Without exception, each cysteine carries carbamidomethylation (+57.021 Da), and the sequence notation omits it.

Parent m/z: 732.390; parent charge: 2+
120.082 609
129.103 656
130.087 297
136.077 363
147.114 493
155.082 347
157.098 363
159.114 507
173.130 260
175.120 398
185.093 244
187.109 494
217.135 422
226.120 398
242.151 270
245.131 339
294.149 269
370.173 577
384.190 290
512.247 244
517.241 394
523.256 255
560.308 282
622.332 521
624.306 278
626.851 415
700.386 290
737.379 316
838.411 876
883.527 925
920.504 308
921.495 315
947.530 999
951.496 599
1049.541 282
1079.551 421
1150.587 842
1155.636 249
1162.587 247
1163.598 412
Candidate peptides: {"FPGSQPLLTTQM[+15.9949]K": "good"}
Modified residues: oxidation on M12; Elemental formula: C65H106N16O20S; Bonds covered: 7 of 12; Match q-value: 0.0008; Order not fixed by the main ion series: F1-P2, G3-Q5, P6-L7, T10-Q11
Fragment matches:
147.11  y1
294.15  y2
523.26  y4
624.31  y5
737.38  y6
947.53  y8
245.13  b2
517.24  b5
129.10  y1-18
130.09  y1-17
560.31  y5-64
883.53  y8-64
1155.64  y11-64
217.14  a2
700.39  parent-64(2+)
370.17  PGSQ internal
120.08  immonium F

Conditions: The sample analysed here came from Arabidopsis thaliana. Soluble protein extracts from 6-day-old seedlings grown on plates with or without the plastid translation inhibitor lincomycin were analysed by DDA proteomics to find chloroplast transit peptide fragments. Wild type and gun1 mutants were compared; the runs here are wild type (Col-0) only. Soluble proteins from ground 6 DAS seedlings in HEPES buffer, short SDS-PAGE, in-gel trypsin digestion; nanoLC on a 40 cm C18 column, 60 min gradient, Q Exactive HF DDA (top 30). Experimental condition: strain: Col-0; genotype: wild type; material: seedlings (cotyledons); treatment: lincomycin; time: 6 days after sowing; extract: soluble protein fraction. Proteolysis: trypsin.